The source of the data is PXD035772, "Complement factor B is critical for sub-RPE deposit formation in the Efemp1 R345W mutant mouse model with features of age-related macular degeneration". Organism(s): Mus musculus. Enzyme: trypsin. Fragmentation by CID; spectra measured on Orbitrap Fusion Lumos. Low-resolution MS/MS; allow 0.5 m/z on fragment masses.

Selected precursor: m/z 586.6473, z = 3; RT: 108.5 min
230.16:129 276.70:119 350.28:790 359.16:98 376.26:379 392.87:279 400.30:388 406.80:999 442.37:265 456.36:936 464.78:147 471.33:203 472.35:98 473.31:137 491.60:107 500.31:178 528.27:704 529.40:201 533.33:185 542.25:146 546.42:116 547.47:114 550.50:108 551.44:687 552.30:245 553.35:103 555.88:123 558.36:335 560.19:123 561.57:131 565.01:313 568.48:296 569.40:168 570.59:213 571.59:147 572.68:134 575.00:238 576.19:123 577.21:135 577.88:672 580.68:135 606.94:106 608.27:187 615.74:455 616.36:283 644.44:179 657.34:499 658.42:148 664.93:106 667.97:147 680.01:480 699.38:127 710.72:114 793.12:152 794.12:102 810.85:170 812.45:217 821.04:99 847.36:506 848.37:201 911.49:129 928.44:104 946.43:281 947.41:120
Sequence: [+229.1629]-QGHFIVW[+3.9949]EGAPGAR (very likely, 90%)
Molecular formula: C77[13C]4H121N22[15N]O21
Intensity explained: 54%
Backbone bonds with an ion: 8 of 13
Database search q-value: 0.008
Protein match: Obscurin (Obscn, A2AAJ9)
Organism: Mus musculus
Measured neutral mass: 1756.920 Da
Ion assignments:
- b3^2, 276.70
- b4^2, 350.28
- y4, 400.30
- b5^2, 406.80
- b6^2, 456.36
- y5, 471.33
- y6, 528.27
- y6+i, 529.40
- b7^2, 551.44
- p-H2O^3, 580.68
- b8-H2O^2, 606.94
- b8^2, 615.74
- b9^2, 644.44
- y7, 657.34
- y7+i, 658.42
- b10^2, 680.01
- b4, 699.38
- b5, 812.45
- y8, 847.36
- y8+i, 848.37
- b6, 911.49
- y9, 946.43
- y9+i, 947.41